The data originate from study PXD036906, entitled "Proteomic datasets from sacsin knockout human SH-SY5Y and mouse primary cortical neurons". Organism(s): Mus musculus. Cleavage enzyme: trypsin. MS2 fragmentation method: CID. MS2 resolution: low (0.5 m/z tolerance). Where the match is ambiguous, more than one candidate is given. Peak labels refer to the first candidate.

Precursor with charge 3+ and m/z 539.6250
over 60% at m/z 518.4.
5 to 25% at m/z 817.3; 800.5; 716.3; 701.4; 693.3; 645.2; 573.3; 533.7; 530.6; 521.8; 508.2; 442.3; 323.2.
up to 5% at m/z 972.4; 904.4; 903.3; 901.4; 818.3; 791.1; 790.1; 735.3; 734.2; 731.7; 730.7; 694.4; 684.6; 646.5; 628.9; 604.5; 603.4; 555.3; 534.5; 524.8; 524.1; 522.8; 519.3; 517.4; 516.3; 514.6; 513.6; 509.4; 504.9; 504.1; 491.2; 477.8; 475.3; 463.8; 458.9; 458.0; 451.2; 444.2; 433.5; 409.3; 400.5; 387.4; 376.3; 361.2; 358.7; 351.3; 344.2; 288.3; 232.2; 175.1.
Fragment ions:
m/z 232.2: y2
m/z 508.2: y4
m/z 645.2: y5
m/z 323.2: y5++
m/z 716.3: y6
m/z 817.3: y7
m/z 409.3: y7++
m/z 458.9: y8++
m/z 444.2: b2
m/z 573.3: b3
m/z 701.4: b4
m/z 800.5: b5
m/z 451.2: b6++
m/z 972.4: b7
m/z 628.9: b9++
m/z 693.3: b10++
m/z 442.3: b6-H2O++
m/z 533.7: p-H2O+++
m/z 509.4: y4 isotope
m/z 818.3: y7 isotope
Match: [+229.1629]-TLEQVTAHFEGR [near certain, 99%]
Elemental formula: C68[13C]4H114N19[15N]O22; Bond coverage: 9 of 11; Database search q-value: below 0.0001; Taxon: Mus musculus; Measured neutral mass: 1615.853 Da; Order taken from the database: T1-L2, G11-R12